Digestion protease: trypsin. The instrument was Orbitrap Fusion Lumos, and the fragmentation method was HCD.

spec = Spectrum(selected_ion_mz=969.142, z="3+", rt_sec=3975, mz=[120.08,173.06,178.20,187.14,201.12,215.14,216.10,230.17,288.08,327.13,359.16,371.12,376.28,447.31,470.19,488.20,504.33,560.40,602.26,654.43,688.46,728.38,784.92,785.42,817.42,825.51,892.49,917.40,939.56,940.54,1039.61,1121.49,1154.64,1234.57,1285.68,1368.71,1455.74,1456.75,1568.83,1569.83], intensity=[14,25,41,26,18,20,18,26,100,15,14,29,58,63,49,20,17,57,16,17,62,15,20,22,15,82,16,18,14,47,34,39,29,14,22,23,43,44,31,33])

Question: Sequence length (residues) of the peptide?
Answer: 25 amino acid residues.

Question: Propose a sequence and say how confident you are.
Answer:
1. DGDVTITNDGATILSM[Oxidation]MDVDHQIAK[TMT6plex] - 0.90
2. DGDVTITNDGATILSMM[Oxidation]DVDHQIAK[TMT6plex] - 0.05
These differ only in where the modification sits.

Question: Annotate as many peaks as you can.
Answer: 173.06: b2, 187.14: TI-CO internal, 201.12: VT internal, 215.14: TI internal, 216.10: TN internal, 230.17: tag ion, 288.08: b3, 376.28: y1, 447.31: y2, 470.19: b5-H2O, 488.20: b5, 560.40: y3, 688.46: y4, 825.51: y5, 940.54: y6, 1039.61: y7, 1154.64: y8, 1285.68: y9, 1368.71: y10-CH4SO, 1455.74: y11-CH4SO, 1456.75: y11-CH4SO isotope, 1568.83: y12-CH4SO, 1569.83: y12-CH4SO isotope

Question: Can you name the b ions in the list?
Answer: b2, b3 and b5.

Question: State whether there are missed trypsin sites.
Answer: There are none.

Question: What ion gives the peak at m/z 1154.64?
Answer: Identity of m/z 1154.64: y8 - the last 8 residues (DVDHQIAK), charge 1+.